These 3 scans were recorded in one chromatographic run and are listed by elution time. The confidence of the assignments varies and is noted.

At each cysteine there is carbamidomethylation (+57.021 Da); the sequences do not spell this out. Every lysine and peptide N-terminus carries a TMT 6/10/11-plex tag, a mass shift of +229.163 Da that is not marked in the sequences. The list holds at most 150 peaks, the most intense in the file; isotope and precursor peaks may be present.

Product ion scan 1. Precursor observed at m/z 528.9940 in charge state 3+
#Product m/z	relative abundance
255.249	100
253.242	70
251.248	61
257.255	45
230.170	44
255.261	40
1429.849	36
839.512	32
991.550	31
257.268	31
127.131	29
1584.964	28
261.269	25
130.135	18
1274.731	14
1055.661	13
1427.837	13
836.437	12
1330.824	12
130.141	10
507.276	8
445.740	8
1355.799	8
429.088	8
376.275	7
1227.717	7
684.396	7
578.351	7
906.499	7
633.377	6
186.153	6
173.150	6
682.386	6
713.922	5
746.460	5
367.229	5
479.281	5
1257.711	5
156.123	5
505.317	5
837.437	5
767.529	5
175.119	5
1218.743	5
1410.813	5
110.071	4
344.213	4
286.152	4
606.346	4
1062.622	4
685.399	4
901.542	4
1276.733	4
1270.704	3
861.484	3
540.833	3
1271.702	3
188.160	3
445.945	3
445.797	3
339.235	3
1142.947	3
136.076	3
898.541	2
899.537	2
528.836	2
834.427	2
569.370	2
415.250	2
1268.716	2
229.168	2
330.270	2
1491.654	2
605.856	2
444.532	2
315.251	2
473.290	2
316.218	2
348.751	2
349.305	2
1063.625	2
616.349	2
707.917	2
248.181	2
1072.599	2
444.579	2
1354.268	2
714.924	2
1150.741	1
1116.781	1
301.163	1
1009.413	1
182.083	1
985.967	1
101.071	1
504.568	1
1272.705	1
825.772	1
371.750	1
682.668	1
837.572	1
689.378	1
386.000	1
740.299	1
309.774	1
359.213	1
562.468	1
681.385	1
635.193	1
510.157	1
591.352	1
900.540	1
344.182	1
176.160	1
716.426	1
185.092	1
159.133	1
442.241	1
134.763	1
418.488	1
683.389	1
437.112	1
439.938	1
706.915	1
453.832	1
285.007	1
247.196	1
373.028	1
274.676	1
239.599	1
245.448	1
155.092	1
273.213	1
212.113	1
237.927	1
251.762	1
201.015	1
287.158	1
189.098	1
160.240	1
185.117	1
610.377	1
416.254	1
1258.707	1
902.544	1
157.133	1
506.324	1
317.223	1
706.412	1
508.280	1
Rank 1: HKDIQEK (good, 90%)
Explained intensity: 21% | Neutral mass: 1583.960 Da
Ions assigned:
376.275  y1
505.317  y2
633.377  y3
746.460  y4
861.484  y5
1218.743  y6
367.229  b1
839.512  b3
540.833  b5^2
616.349  y3-17
339.235  a1
1584.964  precursor
101.071  imm Q
110.071  imm H
230.170  intact tag
127.131  reporter ion
130.135  reporter ion
130.141  reporter ion
506.324  y2 isotope

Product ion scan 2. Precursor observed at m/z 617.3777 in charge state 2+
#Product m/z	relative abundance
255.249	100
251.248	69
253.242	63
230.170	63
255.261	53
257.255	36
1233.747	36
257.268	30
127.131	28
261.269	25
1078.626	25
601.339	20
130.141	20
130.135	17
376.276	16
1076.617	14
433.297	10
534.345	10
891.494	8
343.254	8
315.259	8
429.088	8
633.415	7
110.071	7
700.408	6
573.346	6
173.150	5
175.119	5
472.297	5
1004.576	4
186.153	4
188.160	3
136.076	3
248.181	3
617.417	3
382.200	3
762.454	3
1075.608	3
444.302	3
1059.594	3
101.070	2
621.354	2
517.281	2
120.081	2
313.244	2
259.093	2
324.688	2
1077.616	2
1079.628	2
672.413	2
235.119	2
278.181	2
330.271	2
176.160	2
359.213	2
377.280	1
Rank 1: LEEVTGK (good, 90%)
Explained intensity: 36% | Source protein: Pre-mRNA-processing factor 6 (A0A3Q2E2N6) | Position in protein: 346-352 | Neutral mass: 1232.741 Da
Ions assigned:
376.276  y1
433.297  y2
534.345  y3
633.415  y4
762.454  y5
891.494  y6
343.254  b1
472.297  b2
601.339  b3
700.408  b4
315.259  a1
444.302  a2
573.346  a3
672.413  a4
1233.747  precursor
230.170  intact tag
127.131  reporter ion
130.135  reporter ion
130.141  reporter ion
377.280  y1 isotope

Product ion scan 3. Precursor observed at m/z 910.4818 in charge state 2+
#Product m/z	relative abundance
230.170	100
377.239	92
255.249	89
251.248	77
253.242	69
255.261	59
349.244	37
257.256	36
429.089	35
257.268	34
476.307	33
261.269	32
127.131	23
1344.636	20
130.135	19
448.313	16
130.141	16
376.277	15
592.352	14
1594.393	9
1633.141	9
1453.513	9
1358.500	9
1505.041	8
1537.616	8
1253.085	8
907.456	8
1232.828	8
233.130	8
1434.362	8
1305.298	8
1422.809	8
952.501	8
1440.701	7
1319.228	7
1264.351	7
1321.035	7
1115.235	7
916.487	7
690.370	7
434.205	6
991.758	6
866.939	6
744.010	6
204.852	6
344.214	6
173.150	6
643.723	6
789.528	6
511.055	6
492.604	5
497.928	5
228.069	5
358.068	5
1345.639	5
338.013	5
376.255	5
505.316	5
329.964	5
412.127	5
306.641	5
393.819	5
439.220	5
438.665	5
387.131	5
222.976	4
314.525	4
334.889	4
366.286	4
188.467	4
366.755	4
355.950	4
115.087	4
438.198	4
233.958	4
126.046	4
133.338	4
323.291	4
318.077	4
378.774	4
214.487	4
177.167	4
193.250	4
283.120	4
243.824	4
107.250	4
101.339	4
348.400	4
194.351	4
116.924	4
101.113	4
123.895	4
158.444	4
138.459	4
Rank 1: FVPYSEEFSEK (fair, 75%)
Neutral mass: 1818.949 Da
Ions assigned:
376.277  y1
505.316  y2
592.352  y3
377.239  b1
476.307  b2
952.501  b6
349.244  a1
448.313  a2
230.170  intact tag
127.131  reporter ion
130.135  reporter ion
130.141  reporter ion

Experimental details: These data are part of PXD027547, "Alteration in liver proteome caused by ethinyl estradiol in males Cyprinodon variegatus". The sample was sourced from Cyprinodon variegatus. Recorded for this sample: run type: fraction series; material: liver; sex: male; TMT mix: 5 ethinyl estradiol 100 ng/L pools and 5 solvent control (DMSO) pools; time: 7 days exposure. Digest: trypsin. The spectra were recorded on LTQ Orbitrap Elite.